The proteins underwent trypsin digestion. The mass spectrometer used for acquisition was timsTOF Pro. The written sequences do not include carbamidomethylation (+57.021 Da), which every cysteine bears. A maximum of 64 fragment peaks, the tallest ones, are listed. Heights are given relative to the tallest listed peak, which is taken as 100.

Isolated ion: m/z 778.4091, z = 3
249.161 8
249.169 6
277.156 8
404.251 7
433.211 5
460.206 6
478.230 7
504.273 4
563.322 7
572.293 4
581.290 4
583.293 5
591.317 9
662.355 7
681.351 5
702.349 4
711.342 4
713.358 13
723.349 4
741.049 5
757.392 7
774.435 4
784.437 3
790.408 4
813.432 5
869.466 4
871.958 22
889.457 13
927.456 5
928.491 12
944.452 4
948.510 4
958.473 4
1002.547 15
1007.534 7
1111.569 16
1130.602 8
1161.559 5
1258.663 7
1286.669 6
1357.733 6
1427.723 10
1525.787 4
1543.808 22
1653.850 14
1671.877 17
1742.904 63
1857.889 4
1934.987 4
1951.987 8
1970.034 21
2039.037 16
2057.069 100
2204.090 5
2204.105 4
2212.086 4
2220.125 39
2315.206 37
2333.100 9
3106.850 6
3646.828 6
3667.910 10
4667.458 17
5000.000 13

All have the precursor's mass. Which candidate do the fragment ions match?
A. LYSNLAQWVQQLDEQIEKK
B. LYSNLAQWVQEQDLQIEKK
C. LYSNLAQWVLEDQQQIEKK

The peptide is LYSNLAQWVQQLDEQIEKK (A).

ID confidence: 0.99
Labelled peaks: 249.161 a2 | 277.156 b2 | 404.251 y3 | 478.230 b4 | 563.322 a5 | 591.317 b5 | 662.355 b6 | 774.435 y6 | 790.408 b7 | 871.958 y14^2+ | 889.457 y7 | 928.491 y15^2+ | 958.473 b8-H2O | 1002.547 y8 | 1130.602 y9 | 1258.663 y10 | 1357.733 y11 | 1427.723 b12-NH3 | 1525.787 y12-H2O | 1543.808 y12 | 1653.850 y13-H2O | 1671.877 y13 | 1742.904 y14 | 1970.034 y16 | 2039.037 y17-H2O | 2057.069 y17 | 2220.125 y18